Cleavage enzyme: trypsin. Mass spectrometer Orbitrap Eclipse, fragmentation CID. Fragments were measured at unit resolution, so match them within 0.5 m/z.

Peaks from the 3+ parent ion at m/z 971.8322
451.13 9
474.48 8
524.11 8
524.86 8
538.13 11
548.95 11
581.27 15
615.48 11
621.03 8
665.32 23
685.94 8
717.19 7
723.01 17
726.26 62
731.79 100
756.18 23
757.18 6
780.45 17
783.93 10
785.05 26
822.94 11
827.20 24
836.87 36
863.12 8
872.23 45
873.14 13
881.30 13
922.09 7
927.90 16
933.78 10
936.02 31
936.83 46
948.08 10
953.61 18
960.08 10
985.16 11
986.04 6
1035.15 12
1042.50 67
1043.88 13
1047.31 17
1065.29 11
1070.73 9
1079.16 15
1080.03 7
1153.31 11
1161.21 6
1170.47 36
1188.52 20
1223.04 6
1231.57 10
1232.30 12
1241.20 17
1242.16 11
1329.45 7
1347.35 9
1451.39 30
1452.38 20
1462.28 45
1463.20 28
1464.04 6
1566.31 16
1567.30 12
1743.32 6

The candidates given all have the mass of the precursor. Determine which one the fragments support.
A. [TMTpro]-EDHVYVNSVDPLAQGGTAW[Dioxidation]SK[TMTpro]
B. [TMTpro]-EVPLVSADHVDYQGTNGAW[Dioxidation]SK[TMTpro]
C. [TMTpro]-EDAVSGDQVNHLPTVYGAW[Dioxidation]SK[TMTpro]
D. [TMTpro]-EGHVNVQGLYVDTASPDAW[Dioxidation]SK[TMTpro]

Answer: A, [TMTpro]-EDHVYVNSVDPLAQGGTAW[Dioxidation]SK[TMTpro].

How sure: 90%
Assigned peaks: 731.79 [b10^2], 1042.50 [y7], 726.26 [y11^2], 936.83 [b14^2], 872.23 [b13^2], 1462.28 [b10], 836.87 [b12^2], 1170.47 [y8], 1451.39 [y11], 1463.20 [b10 isotope], 785.05 [b4], 827.20 [y4], 756.18 [y3], 1188.52 [b19^2], 1452.38 [y11 isotope], 780.45 [b11^2], 1241.20 [y9], 1047.31 [b6], 581.27 [b7^2], 1079.16 [b18^2], 1043.88 [b17^2], 985.16 [y6], 1153.31 [y8-NH3], 548.95 [b2], 538.13 [y2], 1065.29 [y17^2], 1242.16 [y9 isotope], 783.93 [y12^2], 933.78 [y15^2], 948.08 [b5], 451.13 [y1], 1347.35 [b9], 524.11 [b6^2], 685.94 [b3], 621.03 [y9^2], 474.48 [b5^2], 863.12 [b13-H2O^2], 717.19 [y11-H2O^2], 1329.45 [b9-H2O], 986.04 [y6 isotope], 1161.21 [b7], 1223.04 [b20-H2O^2]